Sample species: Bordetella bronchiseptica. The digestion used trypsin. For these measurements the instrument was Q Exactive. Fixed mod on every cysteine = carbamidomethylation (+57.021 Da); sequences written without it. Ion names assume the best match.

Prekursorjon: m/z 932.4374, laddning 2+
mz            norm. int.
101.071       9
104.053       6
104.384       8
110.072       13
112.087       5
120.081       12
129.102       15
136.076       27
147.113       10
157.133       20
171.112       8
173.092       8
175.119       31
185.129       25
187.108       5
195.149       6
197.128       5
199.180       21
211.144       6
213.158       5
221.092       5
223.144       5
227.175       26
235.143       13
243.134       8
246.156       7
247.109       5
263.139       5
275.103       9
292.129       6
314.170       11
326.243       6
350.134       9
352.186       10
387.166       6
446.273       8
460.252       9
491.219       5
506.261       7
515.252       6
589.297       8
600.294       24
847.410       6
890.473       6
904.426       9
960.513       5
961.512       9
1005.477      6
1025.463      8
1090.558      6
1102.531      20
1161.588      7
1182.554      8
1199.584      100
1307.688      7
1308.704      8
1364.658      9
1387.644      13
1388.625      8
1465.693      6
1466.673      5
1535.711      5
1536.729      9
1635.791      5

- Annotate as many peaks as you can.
  y1 = 175.12 | y4 = 460.25 | y8 = 847.41 | y9 = 904.43 | y10 = 1005.48 | y11 = 1102.53 | y12 = 1199.58 | y12++ = 600.29 | y14 = 1387.64 | b2 = 185.13 | b3 = 314.17 | y12-NH3 = 1182.55 | a2 = 157.13 | int(GI) = 171.11 | int(YG) = 221.09 | int(LE) = 243.13 | int(EYG) = 350.13 | immonium M = 104.05 | immonium R-NH3 = 112.09 | immonium Y = 136.08

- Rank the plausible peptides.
  ALEYGMPPTGGCGIGIDR, probability 0.99

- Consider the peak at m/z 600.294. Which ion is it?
  The peak at m/z 600.294 belongs to y12++, i.e. the last 12 residues (PPTGGCGIGIDR), charge 2+.

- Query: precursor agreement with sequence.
  -2.8 ppm, based on a calculated m/z of 932.4400.